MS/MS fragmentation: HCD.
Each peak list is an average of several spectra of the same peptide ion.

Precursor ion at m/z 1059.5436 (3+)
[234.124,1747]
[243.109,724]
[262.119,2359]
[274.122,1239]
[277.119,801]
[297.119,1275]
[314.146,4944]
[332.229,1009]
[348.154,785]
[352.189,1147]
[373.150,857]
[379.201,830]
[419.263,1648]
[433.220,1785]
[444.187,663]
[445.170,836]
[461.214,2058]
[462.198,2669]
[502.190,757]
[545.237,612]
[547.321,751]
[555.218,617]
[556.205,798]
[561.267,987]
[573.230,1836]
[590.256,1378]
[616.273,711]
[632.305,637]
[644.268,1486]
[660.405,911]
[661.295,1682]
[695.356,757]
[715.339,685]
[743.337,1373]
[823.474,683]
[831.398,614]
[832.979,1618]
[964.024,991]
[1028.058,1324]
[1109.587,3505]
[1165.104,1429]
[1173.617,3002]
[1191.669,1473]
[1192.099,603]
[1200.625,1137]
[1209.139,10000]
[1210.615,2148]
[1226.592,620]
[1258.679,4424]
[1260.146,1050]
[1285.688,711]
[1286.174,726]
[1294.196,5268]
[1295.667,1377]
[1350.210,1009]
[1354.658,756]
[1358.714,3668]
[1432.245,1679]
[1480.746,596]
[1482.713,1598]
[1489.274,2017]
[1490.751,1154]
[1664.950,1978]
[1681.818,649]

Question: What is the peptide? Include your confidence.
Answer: AQNFEAVAQYQFDFGLRPSLAYLQSKGK
Estimated confidence: 0.99

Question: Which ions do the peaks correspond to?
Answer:
234.124  int(NF-CO)
243.109  int(QN)
262.119  int(NF)
277.119  int(FE)
297.119  b3-NH3
314.146  b3
332.229  y3
348.154  int(FEA)
419.263  y4
433.220  a4
444.187  b4-NH3
461.214  b4
462.198  int(NFEA)
547.321  y5
573.230  b5-NH3
590.256  b5
644.268  b6-NH3
660.405  y6
661.295  b6
743.337  b7-NH3
823.474  y7
831.398  b8
832.979  y15++
964.024  y17++
1028.058  y18++
1109.587  y19++
1165.104  y20-NH3++
1173.617  y20++
1191.669  y11
1200.625  y21-NH3++
1209.139  y21++
1258.679  y22++
1285.688  y23-NH3++
1286.174  y23-NH3++ isotope
1294.196  y23++
1350.210  y24-NH3++
1358.714  y24++
1432.245  y25++
1480.746  y26-NH3++
1489.274  y26++
1664.950  y15

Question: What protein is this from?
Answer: Outer membrane porin C (ompC, P06996), residues 277 to 304.

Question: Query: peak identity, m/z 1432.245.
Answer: m/z 1432.245 corresponds to y25++, i.e. the last 25 residues (FEAVAQYQFDFGLRPSLAYLQSKGK), charge 2+.